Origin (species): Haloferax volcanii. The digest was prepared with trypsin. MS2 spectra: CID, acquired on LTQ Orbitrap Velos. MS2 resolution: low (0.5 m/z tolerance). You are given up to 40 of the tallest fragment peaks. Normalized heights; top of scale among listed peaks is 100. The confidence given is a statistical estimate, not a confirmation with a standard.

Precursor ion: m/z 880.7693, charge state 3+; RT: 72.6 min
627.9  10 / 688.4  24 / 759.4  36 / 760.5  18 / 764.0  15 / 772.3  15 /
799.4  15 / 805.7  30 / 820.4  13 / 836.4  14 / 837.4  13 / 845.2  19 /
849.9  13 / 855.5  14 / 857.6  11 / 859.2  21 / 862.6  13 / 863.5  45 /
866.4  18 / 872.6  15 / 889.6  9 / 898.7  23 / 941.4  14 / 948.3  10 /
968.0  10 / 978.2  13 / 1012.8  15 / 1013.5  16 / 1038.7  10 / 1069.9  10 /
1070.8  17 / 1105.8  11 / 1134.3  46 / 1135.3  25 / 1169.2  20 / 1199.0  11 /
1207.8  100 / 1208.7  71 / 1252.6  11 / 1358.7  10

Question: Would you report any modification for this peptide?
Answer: No, none to report.

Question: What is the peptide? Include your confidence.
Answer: ILFGADEVSGHGVGADNELAAELAER, 99%

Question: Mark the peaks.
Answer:
y6 688.4
y7 759.4
y7 iso1 760.5
y24+++ 805.7
b17++ 820.4
y8 872.6
y18++ 898.7
b19++ 941.4
y19++ 948.3
b20-H2O++ 968.0
y20++ or b21++ 1012.8
y22++ 1105.8
y23++ 1134.3
b24++ 1169.2
y24++ 1207.8
y13 1358.7